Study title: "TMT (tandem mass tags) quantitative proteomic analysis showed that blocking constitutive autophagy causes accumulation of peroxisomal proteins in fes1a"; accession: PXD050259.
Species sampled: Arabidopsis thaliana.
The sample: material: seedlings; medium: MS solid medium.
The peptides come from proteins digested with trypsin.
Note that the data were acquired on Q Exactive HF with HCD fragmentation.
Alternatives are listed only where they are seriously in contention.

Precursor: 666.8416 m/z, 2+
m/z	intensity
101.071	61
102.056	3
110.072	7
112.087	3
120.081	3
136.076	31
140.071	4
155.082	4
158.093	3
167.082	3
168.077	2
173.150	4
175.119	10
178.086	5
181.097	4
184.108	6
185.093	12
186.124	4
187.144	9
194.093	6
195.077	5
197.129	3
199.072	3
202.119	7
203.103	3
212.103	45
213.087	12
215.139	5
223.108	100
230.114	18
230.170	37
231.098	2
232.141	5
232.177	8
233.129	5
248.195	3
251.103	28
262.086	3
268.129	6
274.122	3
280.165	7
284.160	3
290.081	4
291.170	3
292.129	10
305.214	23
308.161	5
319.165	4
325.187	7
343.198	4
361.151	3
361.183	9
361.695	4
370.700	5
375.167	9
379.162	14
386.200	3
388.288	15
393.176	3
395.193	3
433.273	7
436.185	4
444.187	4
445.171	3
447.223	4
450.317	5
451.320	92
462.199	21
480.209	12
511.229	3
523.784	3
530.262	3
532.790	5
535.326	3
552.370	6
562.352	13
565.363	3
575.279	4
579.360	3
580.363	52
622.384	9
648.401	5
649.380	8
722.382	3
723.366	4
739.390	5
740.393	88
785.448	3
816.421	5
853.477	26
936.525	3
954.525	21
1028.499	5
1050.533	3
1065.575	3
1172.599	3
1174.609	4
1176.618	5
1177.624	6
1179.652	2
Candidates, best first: {"SYQTLC(cam)EK(tmtpro)": "confident"}
Modified residues: carbamidomethylation on C6 and a TMTpro tag on K8
Molecular formula: C51[13C]7H94N12[15N]2O19S
Calculated monoisotopic mass: 1331.6716 Da
Explained intensity: 68%
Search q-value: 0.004
Precursor neutral mass: 1331.669 Da
Peak identities: 451.320 [y1], 580.363 [y2], 740.393 [y3], 853.477 [y4], 954.525 [y5], 251.103 [b2], 379.162 [b3], 480.209 [b4], 562.352 [y2-H2O], 722.382 [y3-H2O], 723.366 [y3-NH3], 532.790 [y6-H2O++], 361.151 [b3-H2O], 462.199 [b4-H2O], 575.279 [b5-H2O], 223.108 [a2], 187.144 [TL-CO internal], 197.129 [TL-H2O internal], 202.119 [QT-CO internal], 212.103 [QT-H2O internal], 215.139 [TL internal], 230.114 [QT internal], 262.086 [C(cam)E-CO internal], 274.122 [LC(cam) internal], 290.081 [C(cam)E internal], 292.129 [YQ internal], 325.187 [QTL-H2O internal], 343.198 [QTL internal], 375.167 [TLC(cam) internal], 393.176 [YQT internal], 101.071 [Imm-Q], 102.056 [Imm-E], 136.076 [Imm-Y], 305.214 [cleaved tag]